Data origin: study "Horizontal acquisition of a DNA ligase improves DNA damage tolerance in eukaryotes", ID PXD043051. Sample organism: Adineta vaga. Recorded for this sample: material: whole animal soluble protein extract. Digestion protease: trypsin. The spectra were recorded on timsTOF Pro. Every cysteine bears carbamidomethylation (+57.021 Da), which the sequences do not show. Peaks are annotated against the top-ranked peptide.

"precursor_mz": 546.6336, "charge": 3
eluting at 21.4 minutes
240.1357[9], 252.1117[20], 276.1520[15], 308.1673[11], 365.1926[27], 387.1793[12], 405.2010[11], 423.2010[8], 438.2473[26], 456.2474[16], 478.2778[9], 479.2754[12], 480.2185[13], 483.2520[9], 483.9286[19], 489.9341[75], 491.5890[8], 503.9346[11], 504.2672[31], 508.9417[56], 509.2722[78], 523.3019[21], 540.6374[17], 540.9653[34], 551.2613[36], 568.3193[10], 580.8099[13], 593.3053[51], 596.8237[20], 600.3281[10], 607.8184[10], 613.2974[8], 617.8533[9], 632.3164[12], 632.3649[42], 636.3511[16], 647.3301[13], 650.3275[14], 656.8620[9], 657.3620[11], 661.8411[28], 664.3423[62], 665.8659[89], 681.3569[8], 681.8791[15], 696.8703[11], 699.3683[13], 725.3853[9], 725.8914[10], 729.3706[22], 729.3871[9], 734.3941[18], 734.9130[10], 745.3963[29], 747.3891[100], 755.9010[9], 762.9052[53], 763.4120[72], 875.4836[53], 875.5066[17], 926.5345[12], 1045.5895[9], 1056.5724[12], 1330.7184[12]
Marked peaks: y2 at 276.15, y3 at 405.20, y4 at 504.27, y5 at 632.36, y6 at 747.39, y7 at 875.48, y7++ at 438.25, y9 at 1045.59, y9++ at 523.30, y10++ at 580.81, y12 at 1330.72, y12++ at 665.87, y13++ at 734.39, y13+++ at 489.93, y14++ at 762.91, y14+++ at 508.94, b3 at 308.17, b4 at 365.19, b5 at 478.28, b6 at 593.31, b7 at 664.34, b8 at 763.41, b13++ at 681.88, y6-H2O at 729.37, y12-H2O++ at 656.86, y13-H2O++ at 725.39, b8-H2O at 745.40, a7 at 636.35, precursor-H2O+++ at 540.64, precursor-NH3+++ at 540.97, internal-GHG at 252.11, internal-HGID at 423.20, y14+++ isotope at 509.27, y12-H2O++ isotope at 657.36, y13-H2O++ isotope at 725.89
Sequences that fit:
- IGHGIDAVKDKVEEK: secure
PTMs: none | Molecular formula: C71H120N20O24 | Calculated mass: 1636.8784 Da | Error: +0.3 ppm | Bond coverage: 13 of 14 | Neutral mass: 1636.879 Da